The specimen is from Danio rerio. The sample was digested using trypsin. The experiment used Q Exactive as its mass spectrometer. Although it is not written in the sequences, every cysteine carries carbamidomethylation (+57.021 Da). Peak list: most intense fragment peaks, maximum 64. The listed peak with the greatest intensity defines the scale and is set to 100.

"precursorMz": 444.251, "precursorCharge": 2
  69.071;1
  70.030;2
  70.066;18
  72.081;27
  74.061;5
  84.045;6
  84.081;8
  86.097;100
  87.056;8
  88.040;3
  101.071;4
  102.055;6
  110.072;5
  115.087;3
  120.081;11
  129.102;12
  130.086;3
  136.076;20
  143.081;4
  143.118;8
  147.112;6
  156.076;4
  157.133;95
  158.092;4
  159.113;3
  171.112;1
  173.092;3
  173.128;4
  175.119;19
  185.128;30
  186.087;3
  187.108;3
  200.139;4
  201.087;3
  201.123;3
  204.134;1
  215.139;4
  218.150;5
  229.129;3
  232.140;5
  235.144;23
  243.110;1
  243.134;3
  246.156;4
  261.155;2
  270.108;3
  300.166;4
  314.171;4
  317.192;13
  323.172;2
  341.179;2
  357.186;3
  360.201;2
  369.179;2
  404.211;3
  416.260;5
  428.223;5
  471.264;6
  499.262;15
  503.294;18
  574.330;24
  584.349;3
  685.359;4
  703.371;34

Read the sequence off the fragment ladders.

With m/z 444.251 and charge 2+, the precursor has a neutral mass of 886.487 Da.

The y series goes from the C-terminus, and its starting value is water plus a proton (19.018):
y1 175.119: +156.101 = R
y2 246.156: +71.037 = A
y3 317.192: +71.036 = A
y4 416.260: +99.068 = V
y5 503.294: +87.034 = S
y6 574.330: +71.036 = A
y7 703.371: +129.041 = E
MH+ - last y ion: 184.12 = a gap that may be A + L/I (this step gives no order)

From a start of one proton (1.007), the b ions read from the N-terminal end:
b2 185.128: +184.121 = a gap that may be A + L/I (this step gives no order)
b3 314.171: +129.043 = E

Result: <184.121>EASVAAR, incomplete where a mass is shown.

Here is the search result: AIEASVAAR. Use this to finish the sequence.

AI accounts for the 184.121 gap (calc. 184.121).
The peptide's calculated mass is 886.487 Da.

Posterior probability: 99%
Peaks accounted for:
y1	175.119
y2	246.156
y3	317.192
y4	416.260
y5	503.294
y6	574.330
y7	703.371
b2	185.128
b3	314.171
y1-NH3	158.092
y2-NH3	229.129
y3-NH3	300.166
y7-H2O	685.359
a2	157.133
internal-AA-CO	115.087
internal-AA	143.081
internal-VA-CO	143.118
internal-SV-CO	159.113
internal-VA	171.112
internal-EA-CO	173.092
internal-SV	187.108
internal-EA	201.087
internal-IE-CO	215.139
internal-IE	243.134
imm(V)	72.081
imm(E-H2O)	84.045
imm(L/I)	86.097
imm(E)	102.055
Probable co-eluting peptide: RAEAALGNAAADAK, 3+, precursor 443.57. Ions: y1 147.112, y2 218.150, b3 357.186, y4 404.211, b4 428.223, b5 499.262